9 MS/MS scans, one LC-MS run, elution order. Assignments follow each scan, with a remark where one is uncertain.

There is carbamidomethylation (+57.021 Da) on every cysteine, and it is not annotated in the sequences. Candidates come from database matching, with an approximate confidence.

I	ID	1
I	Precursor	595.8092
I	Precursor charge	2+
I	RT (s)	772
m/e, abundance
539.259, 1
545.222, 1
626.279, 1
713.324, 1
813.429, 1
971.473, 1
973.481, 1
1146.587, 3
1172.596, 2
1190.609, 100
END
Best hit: TTGTSDVRPTR (tentative)
Interpreted peaks: b6-H2O = 545.222, y7-NH3 = 813.429, y9-NH3 = 971.473, parent = 1190.609

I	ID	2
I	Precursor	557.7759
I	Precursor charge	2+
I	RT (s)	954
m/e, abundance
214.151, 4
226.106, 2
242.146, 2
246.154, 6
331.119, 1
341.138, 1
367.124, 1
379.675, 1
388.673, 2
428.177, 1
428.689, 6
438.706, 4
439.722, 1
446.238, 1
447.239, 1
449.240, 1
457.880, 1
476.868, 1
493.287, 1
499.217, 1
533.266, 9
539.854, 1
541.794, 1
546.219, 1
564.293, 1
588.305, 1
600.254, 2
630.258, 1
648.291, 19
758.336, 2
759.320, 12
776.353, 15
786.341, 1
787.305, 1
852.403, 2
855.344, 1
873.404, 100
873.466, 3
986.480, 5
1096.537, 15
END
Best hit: QLPQDSAEAR (firm)
Calculated mass: 1113.5415 Da
Mass error: -3.8 ppm
Bonds covered: 7 of 9
Taxon: Caulobacter vibrioides
Specificity: one end was not made by the enzyme
Residues whose order the peaks leave open: A7-E8, A9-R10
Interpreted peaks: a2 = 214.151, b2 = 242.146, y2 = 246.154, y7-H2O++ = 379.675, y7++ = 388.673, internal PQDS = 428.177, y8-NH3++ = 428.689, y4 = 446.238, b4-H2O = 449.240, y5 = 533.266, y6 = 648.291, y7-H2O = 758.336, y7-NH3 = 759.320, y7 = 776.353, y8 = 873.404, y9 = 986.480

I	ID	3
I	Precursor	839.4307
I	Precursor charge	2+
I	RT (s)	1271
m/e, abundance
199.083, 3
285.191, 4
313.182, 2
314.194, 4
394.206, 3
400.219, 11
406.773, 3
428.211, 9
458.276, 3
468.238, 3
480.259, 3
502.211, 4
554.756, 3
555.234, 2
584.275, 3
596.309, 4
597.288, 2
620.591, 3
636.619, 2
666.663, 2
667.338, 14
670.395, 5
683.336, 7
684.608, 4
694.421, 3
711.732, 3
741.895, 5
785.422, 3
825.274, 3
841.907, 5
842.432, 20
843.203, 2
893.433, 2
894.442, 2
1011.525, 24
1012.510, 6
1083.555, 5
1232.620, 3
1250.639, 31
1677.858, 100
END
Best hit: AAGLDPAAPEDAAQKPR (good)
Calculated mass: 1676.8482 Da
Mass error: -0.8 ppm
Bonds covered: 6 of 16
Taxon: Caulobacter vibrioides
Specificity: one end was not made by the enzyme
Residues whose order the peaks leave open: A1-L4, P6-A7, P9-E10, A12-R17
Interpreted peaks: a4 = 285.191, b4 = 313.182, a5 = 400.219, b5 = 428.211, b7 = 596.309, b8 = 667.338, y6 = 670.395, y13++ = 683.336, y7 = 785.422, b10 = 893.433, b10 13C = 894.442, y9 = 1011.525, y12-H2O = 1232.620, y12 = 1250.639

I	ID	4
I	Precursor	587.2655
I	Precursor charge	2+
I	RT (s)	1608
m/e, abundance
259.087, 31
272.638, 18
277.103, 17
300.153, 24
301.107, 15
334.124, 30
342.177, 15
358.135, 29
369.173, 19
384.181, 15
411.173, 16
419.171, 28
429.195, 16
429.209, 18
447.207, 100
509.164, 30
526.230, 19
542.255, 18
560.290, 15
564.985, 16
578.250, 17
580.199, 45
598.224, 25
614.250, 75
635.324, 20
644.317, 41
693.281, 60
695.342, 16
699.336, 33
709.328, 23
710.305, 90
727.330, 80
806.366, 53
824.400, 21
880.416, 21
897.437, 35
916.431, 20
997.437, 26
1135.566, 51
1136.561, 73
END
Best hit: ANQDNALLGEE (tentative)
Interpreted peaks: y2 = 277.103, internal LGE = 300.153, y3 = 334.124, internal NQD = 358.135, y4-H2O = 429.195, y4 = 447.207, y5 = 560.290, b6 = 614.250, a7 = 699.336, b7-H2O = 709.328, b7-NH3 = 710.305, b7 = 727.330, b9-NH3 = 880.416, b9 = 897.437

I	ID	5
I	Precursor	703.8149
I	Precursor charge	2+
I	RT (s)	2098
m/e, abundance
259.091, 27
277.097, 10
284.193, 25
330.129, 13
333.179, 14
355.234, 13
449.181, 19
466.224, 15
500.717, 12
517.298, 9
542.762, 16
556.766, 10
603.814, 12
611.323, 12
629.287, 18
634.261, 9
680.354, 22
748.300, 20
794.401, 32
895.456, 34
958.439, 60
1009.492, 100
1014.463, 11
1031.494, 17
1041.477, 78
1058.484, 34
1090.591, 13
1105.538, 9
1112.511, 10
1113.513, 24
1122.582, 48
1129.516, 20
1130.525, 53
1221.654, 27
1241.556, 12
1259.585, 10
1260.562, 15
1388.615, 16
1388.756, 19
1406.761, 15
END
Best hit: FDFSHGGPLTAEE (good)
Calculated mass: 1405.6150 Da
Mass error: +0.2 ppm
Bonds covered: 5 of 12
Taxon: Caulobacter vibrioides
Specificity: one end was not made by the enzyme
Residues whose order the peaks leave open: F1-H5, P8-L9, T10-A11
Interpreted peaks: y2-H2O = 259.091, y3-H2O = 330.129, y4 = 449.181, b11-H2O++ = 556.766, b5 = 634.261, b7 = 748.300, b9 = 958.439, b10-H2O = 1041.477, b11-H2O = 1112.511, b11 = 1130.525, b12-H2O = 1241.556, b12 = 1259.585

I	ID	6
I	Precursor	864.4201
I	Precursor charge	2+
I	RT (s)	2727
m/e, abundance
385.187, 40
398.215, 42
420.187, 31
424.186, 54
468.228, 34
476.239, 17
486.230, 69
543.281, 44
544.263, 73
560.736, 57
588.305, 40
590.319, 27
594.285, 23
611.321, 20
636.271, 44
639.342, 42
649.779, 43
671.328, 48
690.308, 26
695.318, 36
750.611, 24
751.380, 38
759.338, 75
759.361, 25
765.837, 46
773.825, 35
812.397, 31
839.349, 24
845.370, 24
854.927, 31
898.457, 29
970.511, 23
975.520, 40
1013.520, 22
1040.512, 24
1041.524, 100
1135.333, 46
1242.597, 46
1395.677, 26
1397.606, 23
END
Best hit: GPMVTPPAFAAPDAASVE (good)
Calculated mass: 1726.8236 Da
Mass error: +1.2 ppm
Bonds covered: 7 of 17
Taxon: Caulobacter vibrioides
Specificity: one end was not made by the enzyme
Residues whose order the peaks leave open: G1-V4, P6-A8, P12-D13, A14-E18
Interpreted peaks: b4 = 385.187, b5-H2O = 468.228, y5 = 476.239, b5 = 486.230, b8 = 751.380, y8 = 759.361, b9 = 898.457, b11 = 1040.512, y13 = 1242.597

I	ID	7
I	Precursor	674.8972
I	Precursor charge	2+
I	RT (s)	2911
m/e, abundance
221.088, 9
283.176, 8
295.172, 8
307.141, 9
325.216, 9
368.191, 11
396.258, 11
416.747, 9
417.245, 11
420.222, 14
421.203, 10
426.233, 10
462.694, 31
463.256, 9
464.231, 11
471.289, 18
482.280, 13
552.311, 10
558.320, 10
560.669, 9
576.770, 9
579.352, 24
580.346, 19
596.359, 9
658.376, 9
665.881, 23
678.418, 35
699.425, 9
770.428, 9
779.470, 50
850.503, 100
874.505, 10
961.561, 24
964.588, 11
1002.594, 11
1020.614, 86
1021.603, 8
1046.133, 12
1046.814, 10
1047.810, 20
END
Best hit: GTGLGLATVYGIVK (good)
Calculated mass: 1347.7762 Da
Mass error: +2.7 ppm
Bonds covered: 5 of 13
Taxon: Caulobacter vibrioides
Specificity: one end was not made by the enzyme
Residues whose order the peaks leave open: G1-L4, G5-L6, Y10-K14
Interpreted peaks: b5-H2O = 368.191, y8-H2O++ = 416.747, y8-NH3++ = 417.245, b7-H2O = 552.311, y5 = 579.352, parent-H2O++ = 665.881, y6 = 678.418, b9 = 770.428, y7 = 779.470, y8 = 850.503, y10-H2O = 1002.594, y10 = 1020.614

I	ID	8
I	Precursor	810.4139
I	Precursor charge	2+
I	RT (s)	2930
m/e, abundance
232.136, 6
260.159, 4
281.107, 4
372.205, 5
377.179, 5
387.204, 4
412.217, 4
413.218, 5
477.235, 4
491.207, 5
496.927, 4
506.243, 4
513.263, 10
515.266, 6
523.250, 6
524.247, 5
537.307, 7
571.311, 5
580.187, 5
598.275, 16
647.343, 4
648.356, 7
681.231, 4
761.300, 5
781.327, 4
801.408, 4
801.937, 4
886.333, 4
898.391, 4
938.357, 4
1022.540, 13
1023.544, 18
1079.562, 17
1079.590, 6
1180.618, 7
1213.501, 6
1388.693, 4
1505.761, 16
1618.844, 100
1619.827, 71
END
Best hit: GGPDLTGPNLYGVFGR (good)
Calculated mass: 1618.8104 Da
Mass error: +1.8 ppm
Bonds covered: 6 of 15
Taxon: Caulobacter vibrioides
Specificity: one end was not made by the enzyme
Residues whose order the peaks leave open: P3-D4, P8-F14, G15-R16
Interpreted peaks: y2 = 232.136, b6-H2O = 523.250, b7 = 598.275, y12++ = 647.343, parent-H2O++ = 801.408, y9 = 1022.540, y10 = 1079.562, y11 = 1180.618, b14 = 1388.693, y14 = 1505.761

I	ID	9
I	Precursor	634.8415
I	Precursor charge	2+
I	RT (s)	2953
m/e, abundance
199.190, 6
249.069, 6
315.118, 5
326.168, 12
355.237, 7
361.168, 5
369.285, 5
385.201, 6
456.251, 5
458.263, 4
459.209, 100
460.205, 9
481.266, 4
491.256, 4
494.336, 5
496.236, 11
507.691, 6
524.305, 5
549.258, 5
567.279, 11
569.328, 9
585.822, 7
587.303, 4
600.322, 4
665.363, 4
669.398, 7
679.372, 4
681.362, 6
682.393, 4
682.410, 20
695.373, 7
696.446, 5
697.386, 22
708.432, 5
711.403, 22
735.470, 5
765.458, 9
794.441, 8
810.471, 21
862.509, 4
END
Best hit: no peptide assigned

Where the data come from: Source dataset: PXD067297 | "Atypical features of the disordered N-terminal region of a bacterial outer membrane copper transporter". Sample: Caulobacter vibrioides NA1000. The sample: strain: NA1000; medium: PYE. Cleaved with trypsin. Mass spectrometer used: timsTOF Pro.